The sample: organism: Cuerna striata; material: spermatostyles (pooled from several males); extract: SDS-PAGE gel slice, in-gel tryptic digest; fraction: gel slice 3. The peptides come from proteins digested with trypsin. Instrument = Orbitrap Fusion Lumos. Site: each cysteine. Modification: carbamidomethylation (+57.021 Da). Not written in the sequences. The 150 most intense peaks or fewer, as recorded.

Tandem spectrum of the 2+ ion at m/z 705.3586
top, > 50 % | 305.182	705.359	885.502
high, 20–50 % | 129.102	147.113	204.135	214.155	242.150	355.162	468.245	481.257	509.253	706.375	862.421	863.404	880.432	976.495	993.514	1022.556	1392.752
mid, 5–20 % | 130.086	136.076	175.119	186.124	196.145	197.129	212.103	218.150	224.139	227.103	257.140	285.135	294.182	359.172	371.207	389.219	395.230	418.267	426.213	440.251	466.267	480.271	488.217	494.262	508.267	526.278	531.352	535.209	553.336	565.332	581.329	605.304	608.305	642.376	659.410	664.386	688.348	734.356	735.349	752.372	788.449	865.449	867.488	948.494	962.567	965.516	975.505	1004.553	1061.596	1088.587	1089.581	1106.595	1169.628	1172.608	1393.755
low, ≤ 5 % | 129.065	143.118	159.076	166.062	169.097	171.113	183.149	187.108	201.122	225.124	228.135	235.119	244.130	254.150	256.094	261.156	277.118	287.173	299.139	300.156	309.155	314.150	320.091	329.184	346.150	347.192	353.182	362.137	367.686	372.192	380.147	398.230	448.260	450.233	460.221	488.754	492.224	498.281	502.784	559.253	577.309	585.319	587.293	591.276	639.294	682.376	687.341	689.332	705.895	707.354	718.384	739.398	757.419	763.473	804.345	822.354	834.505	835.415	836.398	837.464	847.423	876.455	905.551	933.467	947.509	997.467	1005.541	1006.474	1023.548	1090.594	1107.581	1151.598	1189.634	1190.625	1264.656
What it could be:
1) GDM[Oxidation]QGAAVVVATFK - highly likely
Modified residues: oxidation on M3; Theoretical neutral mass: 1408.7021 Da; Precursor mass error: +0.4 ppm; Share of listed intensity explained: 12%; Neutral mass: 1408.703 Da; Stretches of unproven order: G1-M3
Assigned peaks: y1 +K 147.113; y2 +F 294.182; y3 +T 395.230; y4 +A 466.267; y5 +V 565.332; y7 +VV 763.473; y8 +A 834.505; y9 +A 905.551; y10 +G 962.567; b3 +GDM[Oxidation] 320.091; y1-H2O 129.102; y1-NH3 130.086; y4-H2O 448.260; b3-CH4SO 256.094; precursor++ 705.359
Probable co-eluting peptide: QLFHPEQLITGK, 2+, precursor 705.89. Ions: y2 204.135; b2 242.150; y3 305.182; b3 389.219; y4 418.267; b4 526.278; y5 531.352; y6 659.410; b6 752.372; y7 788.449; b7 880.432; y8 885.502; b8 993.514; b9 1106.595; y10 1169.628